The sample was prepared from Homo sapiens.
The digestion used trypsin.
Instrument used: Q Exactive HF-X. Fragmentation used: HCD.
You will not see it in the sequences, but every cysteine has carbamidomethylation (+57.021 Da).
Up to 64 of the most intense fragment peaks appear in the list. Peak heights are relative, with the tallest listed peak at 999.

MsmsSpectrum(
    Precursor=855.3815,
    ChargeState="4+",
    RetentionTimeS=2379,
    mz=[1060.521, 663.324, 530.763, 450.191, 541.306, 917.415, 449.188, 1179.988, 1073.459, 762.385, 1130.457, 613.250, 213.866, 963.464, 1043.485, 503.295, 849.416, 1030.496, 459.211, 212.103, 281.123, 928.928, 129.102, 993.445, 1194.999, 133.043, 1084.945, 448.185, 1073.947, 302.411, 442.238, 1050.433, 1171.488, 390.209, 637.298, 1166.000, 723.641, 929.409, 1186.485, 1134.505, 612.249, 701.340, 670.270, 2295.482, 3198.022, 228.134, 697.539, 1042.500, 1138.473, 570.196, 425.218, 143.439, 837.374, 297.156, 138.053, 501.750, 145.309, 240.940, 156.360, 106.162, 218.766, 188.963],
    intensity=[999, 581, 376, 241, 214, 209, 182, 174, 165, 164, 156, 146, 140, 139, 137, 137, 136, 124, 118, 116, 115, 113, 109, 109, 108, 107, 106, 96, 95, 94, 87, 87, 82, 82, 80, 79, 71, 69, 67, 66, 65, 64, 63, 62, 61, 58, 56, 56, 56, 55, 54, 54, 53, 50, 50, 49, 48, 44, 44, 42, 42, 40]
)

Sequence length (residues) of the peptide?
Length: 29 residues.

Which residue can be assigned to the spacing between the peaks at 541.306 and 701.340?
The gap amounts to 160.034; the matching residue is cysteine (C) with carbamidomethylation at residue mass 160.031.

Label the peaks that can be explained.
1060.521 (y9), 663.324 (y5), 530.763 (y9^2+), 541.306 (b5), 917.415 (b8), 1179.988 (b20^2+), 1073.459 (y18^2+), 762.385 (y6), 1130.457 (b19^2+), 963.464 (y8), 1043.485 (y9-NH3), 503.295 (y4), 849.416 (y7), 1030.496 (b9), 459.211 (b8^2+), 212.103 (internal PN), 928.928 (y16^2+), 1194.999 (y20^2+), 133.043 (imm C(cam)), 442.238 (b4), 1050.433 (b18^2+), 1171.488 (b20-NH3^2+), 390.209 (y3), 637.298 (b11^2+), 1186.485 (y20-NH3^2+), 701.340 (b6), 228.134 (internal QV), 1042.500 (y9-H2O), 425.218 (y7^2+), 297.156 (b3-NH3)

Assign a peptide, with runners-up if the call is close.
ANKQVCTDINECETGQHNCVPNSVCINTR
Certainty: 0.99

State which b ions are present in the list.
b4, b5, b6, b8, b9, b11, b18, b19 and b20.